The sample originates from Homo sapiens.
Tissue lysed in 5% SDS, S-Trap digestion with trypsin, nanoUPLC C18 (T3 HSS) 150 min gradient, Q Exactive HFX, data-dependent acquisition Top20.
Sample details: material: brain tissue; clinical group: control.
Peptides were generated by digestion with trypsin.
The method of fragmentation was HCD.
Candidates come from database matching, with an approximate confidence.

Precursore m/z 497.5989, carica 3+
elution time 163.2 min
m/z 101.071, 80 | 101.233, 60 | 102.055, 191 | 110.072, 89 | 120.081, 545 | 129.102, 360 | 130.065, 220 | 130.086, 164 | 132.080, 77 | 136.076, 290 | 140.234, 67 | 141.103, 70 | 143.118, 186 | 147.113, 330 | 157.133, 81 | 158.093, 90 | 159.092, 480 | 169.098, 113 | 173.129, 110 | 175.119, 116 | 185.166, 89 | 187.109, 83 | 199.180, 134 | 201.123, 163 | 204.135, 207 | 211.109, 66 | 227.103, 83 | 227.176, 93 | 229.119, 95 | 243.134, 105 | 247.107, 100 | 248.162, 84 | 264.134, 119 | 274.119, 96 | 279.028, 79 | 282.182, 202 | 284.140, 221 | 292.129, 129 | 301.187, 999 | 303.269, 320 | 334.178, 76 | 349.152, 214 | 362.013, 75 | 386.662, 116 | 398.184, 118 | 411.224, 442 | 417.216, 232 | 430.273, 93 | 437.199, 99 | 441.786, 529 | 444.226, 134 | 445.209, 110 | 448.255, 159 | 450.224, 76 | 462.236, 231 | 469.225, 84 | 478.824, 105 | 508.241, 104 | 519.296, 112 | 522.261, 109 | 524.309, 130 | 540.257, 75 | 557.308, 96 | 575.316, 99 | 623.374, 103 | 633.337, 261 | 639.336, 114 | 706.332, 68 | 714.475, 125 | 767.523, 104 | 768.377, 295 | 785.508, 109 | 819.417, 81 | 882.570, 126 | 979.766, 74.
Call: QYGIIPWNAFPGK
Confidence in the match: 99%
PTMs: none; Formula: C73H103N17O17; Calculated monoisotopic mass: 1489.7718 Da; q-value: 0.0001; Species: Homo sapiens; Measured neutral mass: 1489.775 Da; Order not fixed by the main ion series: Q1-Y2
Peak identities:
  301.187 y3
  120.081 F immonium
  159.092 W immonium
  129.102 y1-H2O
  147.113 y1
  136.076 Y immonium
  633.337 y6
  462.236 b4
  284.140 int. PW
  349.152 b3
  204.135 y2
  130.086 y1-NH3
  448.255 y4
  199.180 int. II-CO
  444.226 b4-H2O
  292.129 b2
  264.134 a2
  398.184 int. PWN
  519.296 y5
  445.209 b4-NH3
  575.316 b5
  557.308 b5-H2O
  274.119 b2-H2O
  227.176 int. II
  187.109 y2-NH3
  819.417 y7
  101.071 a1
  334.178 int. YGI
  450.224 y8-NH3++
Further peaks fit a co-eluting peptide: IPALDLLIK [z=2] - b3 282.182, b6 623.374, y6 714.475, y8 882.570